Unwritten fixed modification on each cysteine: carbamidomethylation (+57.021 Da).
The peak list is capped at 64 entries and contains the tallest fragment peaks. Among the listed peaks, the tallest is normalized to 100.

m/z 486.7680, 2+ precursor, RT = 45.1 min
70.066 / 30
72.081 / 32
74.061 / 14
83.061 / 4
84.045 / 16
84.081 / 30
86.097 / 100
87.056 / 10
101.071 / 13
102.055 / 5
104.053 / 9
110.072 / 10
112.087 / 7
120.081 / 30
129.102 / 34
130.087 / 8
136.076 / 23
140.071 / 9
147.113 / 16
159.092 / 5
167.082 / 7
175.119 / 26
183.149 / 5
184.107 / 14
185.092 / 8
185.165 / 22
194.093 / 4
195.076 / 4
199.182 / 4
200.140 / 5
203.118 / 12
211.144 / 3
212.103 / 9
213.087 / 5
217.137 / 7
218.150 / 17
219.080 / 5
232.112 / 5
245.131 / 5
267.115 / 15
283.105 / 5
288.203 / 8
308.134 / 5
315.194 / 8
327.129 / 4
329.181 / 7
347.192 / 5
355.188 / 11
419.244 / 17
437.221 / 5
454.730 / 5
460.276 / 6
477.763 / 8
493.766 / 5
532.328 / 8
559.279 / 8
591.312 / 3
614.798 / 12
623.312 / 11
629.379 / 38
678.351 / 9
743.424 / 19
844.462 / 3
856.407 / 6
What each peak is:
175.12,y1
288.20,y2
419.24,y3
532.33,y4
629.38,y5
315.19,y5(2+)
743.42,y6
844.46,y7
212.10,b2-18
213.09,b2-17
327.13,b3-17
101.07,a1
477.76,precursor-18(2+)
70.07,immonium P
74.06,immonium T
84.05,immonium Q-17
86.10,immonium L/I
87.06,immonium N
104.05,immonium M
112.09,immonium R-17
Best match: QTNPLMIR, 0.99
PTMs: none
Elemental formula: C41H73N13O12S
Mass error: -0.8 ppm
Share of listed intensity explained: 44%
Bonds covered: 7 of 7
Organism: Dreissena polymorpha
Precursor neutral mass: 971.521 Da

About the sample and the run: The sample was obtained from Dreissena polymorpha. The digest was prepared with trypsin. Instrument: Q Exactive.